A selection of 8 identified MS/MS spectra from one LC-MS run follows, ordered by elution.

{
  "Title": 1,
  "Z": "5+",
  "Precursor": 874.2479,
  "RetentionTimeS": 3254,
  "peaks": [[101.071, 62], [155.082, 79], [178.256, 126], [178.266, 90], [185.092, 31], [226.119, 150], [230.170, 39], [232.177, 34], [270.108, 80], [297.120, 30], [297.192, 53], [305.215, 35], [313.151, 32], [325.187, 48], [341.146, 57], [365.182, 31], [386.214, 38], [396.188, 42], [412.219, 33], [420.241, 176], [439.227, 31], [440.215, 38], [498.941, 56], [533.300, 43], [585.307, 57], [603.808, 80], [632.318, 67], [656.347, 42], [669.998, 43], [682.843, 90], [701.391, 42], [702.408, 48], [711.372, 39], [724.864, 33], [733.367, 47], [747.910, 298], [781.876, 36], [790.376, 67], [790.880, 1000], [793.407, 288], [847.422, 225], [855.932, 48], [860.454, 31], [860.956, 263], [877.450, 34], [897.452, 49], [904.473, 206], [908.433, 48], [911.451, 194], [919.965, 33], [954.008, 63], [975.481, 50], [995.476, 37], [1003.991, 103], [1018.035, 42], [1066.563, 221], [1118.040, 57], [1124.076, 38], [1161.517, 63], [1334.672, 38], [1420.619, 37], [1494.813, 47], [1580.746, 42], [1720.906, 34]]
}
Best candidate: (tmtpro)-DWRDETVGTTDLQQGIDPGAVSPEPGK(tmtpro)DHAAQGPGR picked at isotope +1 [near certain]
Peak identities:
386.214: y4
585.307: y6
656.347: y7
793.407: y8
908.433: y9
1494.813: y12
747.910: y12^2
498.941: y12^3
1720.906: y14
860.956: y14^2
904.473: y15^2
954.008: y16^2
1018.035: y18^2
1066.563: y19^2
711.372: y19^3
1124.076: y20^2
420.241: b1
877.450: b4
439.227: b4^2
603.808: b7^2
632.318: b8^2
682.843: b9^2
733.367: b10^2
1580.746: b11
790.880: b11^2
847.422: b12^2
911.451: b13^2
975.481: b14^2
1003.991: b15^2
1118.040: b17^2
781.876: b11-H2O^2
995.476: b15-NH3^2
155.082: int(PG)
185.092: int(SP)
226.119: int(PGA)
270.108: int(DPG)
325.187: int(PGAV)
341.146: int(DPGA)
412.219: int(PGAVS)
702.408: int(PGK(tmtpro)D)
101.071: immonium Q
305.215: tag ion

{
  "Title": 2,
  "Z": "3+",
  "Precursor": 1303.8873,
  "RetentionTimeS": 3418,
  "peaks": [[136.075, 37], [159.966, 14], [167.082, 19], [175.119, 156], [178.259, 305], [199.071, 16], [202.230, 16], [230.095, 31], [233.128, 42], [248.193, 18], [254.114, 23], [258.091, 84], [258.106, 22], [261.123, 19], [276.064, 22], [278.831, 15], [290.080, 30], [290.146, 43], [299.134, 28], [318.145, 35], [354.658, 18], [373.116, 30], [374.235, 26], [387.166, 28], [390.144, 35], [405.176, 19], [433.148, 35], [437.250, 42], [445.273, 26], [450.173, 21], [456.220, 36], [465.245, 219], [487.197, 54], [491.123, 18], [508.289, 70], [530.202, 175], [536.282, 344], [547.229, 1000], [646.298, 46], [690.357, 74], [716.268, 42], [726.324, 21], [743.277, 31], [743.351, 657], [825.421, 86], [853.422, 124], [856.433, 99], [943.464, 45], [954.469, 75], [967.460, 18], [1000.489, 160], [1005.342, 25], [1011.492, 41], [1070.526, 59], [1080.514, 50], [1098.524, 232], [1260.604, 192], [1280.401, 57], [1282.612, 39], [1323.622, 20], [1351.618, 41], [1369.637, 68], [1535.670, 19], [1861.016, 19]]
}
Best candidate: (tmtpro)-C(cam)APGYTGSPSSPGGSC(cam)QEC(cam)EC(cam)DPYGSLPVPC(cam)DR picked at isotope +1 [near certain]
Peak identities:
175.119: y1
290.146: y2
450.173: y3
547.229: y4
646.298: y5
743.351: y6
856.433: y7
943.464: y8
1000.489: y9
1260.604: y11
1535.670: y13
465.245: b1
536.282: b2
690.357: b4
853.422: b5
954.469: b6
1011.492: b7
1098.524: b8
1282.612: b10
1369.637: b11
433.148: y3-NH3
530.202: y4-NH3
726.324: y6-NH3
1080.514: b8-H2O
1351.618: b11-H2O
437.250: a1
508.289: a2
825.421: a5
1070.526: a8
230.095: int(PC(cam)-CO)
233.128: int(PY-CO)
258.091: int(PC(cam))
261.123: int(PY)
276.064: int(C(cam)D)
290.080: int(EC(cam))
299.134: int(SPGG)
318.145: int(PGY)
373.116: int(C(cam)DP)
405.176: int(PYGS)
136.075: immonium Y

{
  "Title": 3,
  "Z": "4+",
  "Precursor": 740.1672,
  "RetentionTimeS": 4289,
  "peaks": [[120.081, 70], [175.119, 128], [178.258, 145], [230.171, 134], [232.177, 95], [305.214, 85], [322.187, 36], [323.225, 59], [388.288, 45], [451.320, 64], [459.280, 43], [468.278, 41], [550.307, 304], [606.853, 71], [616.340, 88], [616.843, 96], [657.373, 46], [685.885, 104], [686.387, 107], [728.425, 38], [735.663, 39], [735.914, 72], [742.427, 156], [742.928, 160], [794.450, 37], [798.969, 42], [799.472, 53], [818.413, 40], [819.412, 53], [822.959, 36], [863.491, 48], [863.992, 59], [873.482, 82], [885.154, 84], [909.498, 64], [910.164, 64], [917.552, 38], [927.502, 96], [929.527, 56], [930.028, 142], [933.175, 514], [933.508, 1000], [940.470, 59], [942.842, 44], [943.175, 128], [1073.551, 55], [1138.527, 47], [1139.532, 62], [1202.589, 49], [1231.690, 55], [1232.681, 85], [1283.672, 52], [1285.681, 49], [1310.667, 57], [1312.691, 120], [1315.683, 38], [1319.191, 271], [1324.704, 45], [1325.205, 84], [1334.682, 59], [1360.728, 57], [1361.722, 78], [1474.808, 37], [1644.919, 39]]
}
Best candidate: (tmtpro)-SK(tmtpro)C(cam)DITGLIEGQEYK(tmtpro)FR picked at isotope +1 [near certain]
Peak identities:
175.119: y1
322.187: y2
917.552: y4
459.280: y4^2
1231.690: y7
616.340: y7^2
1360.728: y8
929.527: y13^2
550.307: b4^2
606.853: b5^2
657.373: b6^2
685.885: b7^2
742.427: b8^2
798.969: b9^2
863.491: b10^2
735.663: precursor-NH3^4
120.081: immonium F
305.214: tag ion
616.843: y7^2+i
686.387: b7^2+i
735.914: precursor-NH3^4+i
742.928: b8^2+i
799.472: b9^2+i
863.992: b10^2+i
930.028: y13^2+i
1361.722: y8+i

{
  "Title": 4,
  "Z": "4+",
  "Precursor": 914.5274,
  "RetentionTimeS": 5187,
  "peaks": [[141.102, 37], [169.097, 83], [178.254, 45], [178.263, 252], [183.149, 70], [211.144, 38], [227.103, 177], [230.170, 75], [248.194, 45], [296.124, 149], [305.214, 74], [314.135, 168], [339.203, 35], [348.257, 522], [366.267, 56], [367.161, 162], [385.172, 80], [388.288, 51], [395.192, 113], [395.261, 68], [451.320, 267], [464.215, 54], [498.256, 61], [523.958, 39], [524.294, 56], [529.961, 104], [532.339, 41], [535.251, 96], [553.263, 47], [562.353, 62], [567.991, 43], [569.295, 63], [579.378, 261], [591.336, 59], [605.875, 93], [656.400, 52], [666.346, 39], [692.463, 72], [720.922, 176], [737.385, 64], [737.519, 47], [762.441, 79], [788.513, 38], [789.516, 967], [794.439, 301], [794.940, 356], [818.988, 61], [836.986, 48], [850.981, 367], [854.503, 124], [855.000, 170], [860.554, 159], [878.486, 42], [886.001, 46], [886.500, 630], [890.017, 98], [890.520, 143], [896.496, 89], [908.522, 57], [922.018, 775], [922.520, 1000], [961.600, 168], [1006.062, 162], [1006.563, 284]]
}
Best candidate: (tmtpro)-K(tmtpro)GPTAFTEM(ox)LAAPAPESALAITAPIQK(tmtpro) picked at isotope +2 [near certain]
Peak identities:
451.320: y1
579.378: y2
692.463: y3
789.516: y4
395.261: y4^2
860.554: y5
961.600: y6
737.519: b1
532.339: b5^2
605.875: b6^2
656.400: b7^2
720.922: b8^2
794.439: b9^2
850.981: b10^2
886.500: b11^2
922.018: b12^2
1006.062: b14^2
562.353: y2-NH3
141.102: int(AP-CO)
169.097: int(AP)
183.149: int(PI-CO)
211.144: int(PI)
227.103: int(PE)
296.124: int(PES-H2O)
314.135: int(PES)
339.203: int(PIQ)
385.172: int(APES)
395.192: int(PAPE)
498.256: int(PESAL)
553.263: int(PAPESA)
569.295: int(PESALA)
305.214: tag ion
794.940: b9^2+i
922.520: b12^2+i
1006.563: b14^2+i

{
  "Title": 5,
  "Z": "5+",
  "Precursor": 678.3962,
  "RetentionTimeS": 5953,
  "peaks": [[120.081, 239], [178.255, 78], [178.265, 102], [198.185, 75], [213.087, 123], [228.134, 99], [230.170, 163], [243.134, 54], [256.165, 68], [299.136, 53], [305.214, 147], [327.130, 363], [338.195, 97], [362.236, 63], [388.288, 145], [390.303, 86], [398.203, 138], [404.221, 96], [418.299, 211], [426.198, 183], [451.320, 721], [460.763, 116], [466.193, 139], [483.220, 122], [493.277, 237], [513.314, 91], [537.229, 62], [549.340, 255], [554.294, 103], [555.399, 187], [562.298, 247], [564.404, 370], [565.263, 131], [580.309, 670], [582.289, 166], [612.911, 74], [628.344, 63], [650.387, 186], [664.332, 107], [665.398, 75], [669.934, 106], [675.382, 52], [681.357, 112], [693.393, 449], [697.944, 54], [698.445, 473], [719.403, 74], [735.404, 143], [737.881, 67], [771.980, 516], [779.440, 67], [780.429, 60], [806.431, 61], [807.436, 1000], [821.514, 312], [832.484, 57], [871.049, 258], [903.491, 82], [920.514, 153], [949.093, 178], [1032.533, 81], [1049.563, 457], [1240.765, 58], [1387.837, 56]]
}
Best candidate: (tmtpro)-GMSLNLEP(ox)DNVGVVVFGNDK(tmtpro)LIK(tmtpro) picked at isotope +1 [very likely]
Peak identities:
451.320: y1
564.404: y2
555.399: y4^2
612.911: y5^2
669.934: y6^2
698.445: y7^2
771.980: y8^2
821.514: y9^2
871.049: y10^2
949.093: y12^2
362.236: b1
493.277: b2
580.309: b3
693.393: b4
807.436: b5
920.514: b6
1049.563: b7
562.298: b3-H2O
675.382: b4-H2O
903.491: b6-NH3
1032.533: b7-NH3
665.398: a4
779.440: a5
228.134: int(LN)
243.134: int(LE)
256.165: int(VGV)
719.403: int(GNDK(tmtpro))
120.081: immonium F
305.214: tag ion

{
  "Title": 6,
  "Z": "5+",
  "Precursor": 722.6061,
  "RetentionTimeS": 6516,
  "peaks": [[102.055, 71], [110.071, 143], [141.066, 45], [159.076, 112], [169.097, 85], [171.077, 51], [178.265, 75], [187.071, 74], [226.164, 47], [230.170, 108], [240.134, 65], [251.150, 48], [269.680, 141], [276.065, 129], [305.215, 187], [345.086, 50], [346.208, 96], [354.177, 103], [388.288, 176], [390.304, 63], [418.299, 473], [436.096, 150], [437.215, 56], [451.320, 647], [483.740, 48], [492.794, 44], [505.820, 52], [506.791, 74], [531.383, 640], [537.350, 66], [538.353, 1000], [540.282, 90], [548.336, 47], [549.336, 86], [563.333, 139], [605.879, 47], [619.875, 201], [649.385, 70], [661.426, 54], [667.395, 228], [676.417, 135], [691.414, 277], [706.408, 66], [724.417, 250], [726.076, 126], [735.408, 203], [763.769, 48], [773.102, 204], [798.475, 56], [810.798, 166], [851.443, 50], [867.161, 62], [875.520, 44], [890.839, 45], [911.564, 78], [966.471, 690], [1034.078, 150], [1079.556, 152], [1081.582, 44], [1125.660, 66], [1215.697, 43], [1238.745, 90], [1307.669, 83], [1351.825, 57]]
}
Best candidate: (tmtpro)-LIC(cam)C(cam)DILDVLDK(tmtpro)HLIPAANTGESK(tmtpro) picked at isotope +1 [near certain]
Peak identities:
451.320: y1
226.164: y1^2
538.353: y2
269.680: y2^2
667.395: y3
724.417: y4
1081.582: y8
418.299: b1
531.383: b2
691.414: b3
851.443: b4
966.471: b5
1079.556: b6
1307.669: b8
1034.078: b12^2
735.408: b13^3
773.102: b14^3
1215.697: b15^2
810.798: b15^3
649.385: y3-H2O
706.408: y4-H2O
390.304: a1
141.066: int(TG-H2O)
159.076: int(TG)
169.097: int(PA)
187.071: int(GE)
240.134: int(PAA)
251.150: int(HL)
276.065: int(C(cam)D)
354.177: int(PAAN)
436.096: int(C(cam)C(cam)D)
548.336: int(DK(tmtpro))
798.475: int(LDK(tmtpro)H)
102.055: immonium E
110.071: immonium H
305.215: tag ion
549.336: int(DK(tmtpro))+i

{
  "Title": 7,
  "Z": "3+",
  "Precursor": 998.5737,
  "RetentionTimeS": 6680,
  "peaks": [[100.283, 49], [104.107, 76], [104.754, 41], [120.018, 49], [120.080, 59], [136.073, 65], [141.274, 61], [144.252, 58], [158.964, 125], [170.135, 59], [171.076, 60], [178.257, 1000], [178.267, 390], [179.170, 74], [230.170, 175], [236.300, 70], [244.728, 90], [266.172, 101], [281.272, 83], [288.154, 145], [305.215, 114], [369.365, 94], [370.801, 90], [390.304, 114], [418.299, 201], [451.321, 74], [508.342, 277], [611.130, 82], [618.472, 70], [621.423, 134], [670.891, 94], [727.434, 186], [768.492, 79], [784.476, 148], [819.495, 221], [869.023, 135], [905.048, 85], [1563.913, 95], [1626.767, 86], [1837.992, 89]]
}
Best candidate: (tmtpro)-IMTEK(tmtpro)ELLAVAC(cam)EQFLGK(tmtpro) picked at isotope +1 [near certain]
Peak identities:
451.321: y1
508.342: y2
621.423: y3
768.492: y4
418.299: b1
670.891: b6^2
727.434: b7^2
819.495: b9^2
869.023: b10^2
390.304: a1
120.080: immonium F
305.215: tag ion

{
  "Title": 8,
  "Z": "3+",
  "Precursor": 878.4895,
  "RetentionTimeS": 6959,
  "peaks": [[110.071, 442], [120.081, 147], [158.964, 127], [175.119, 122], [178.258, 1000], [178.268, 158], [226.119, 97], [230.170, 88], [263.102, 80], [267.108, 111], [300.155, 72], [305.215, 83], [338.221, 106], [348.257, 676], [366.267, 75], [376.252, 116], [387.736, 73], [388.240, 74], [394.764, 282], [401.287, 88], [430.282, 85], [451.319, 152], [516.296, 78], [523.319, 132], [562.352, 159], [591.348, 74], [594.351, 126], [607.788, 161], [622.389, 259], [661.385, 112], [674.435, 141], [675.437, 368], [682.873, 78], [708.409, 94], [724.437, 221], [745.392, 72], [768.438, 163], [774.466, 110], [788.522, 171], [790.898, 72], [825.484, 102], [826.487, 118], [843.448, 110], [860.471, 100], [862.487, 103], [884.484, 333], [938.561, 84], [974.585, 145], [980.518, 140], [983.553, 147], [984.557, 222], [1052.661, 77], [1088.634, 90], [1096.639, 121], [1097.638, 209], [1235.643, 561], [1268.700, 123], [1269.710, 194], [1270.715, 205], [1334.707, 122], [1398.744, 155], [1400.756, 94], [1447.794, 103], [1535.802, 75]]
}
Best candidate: (tmtpro)-AFVFDVLHEGC(cam)LITPPELLR picked at isotope +3 [near certain]
Peak identities:
175.119: y1
401.287: y3
724.437: y6
825.484: y7
938.561: y8
1268.700: y11
376.252: b1
523.319: b2
622.389: b3
884.484: b5
983.553: b6
1096.639: b7
348.257: a1
110.071: immonium H
120.081: immonium F
305.215: tag ion
826.487: y7+i
984.557: b6+i
1097.638: b7+i
1269.710: y11+i
1270.715: y11+2i

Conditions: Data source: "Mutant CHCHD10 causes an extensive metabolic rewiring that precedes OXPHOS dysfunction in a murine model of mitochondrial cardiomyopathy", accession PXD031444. The sample comes from Mus musculus. The sample: material: heart. Protease used: trypsin. Setup: Orbitrap Fusion Lumos, HCD.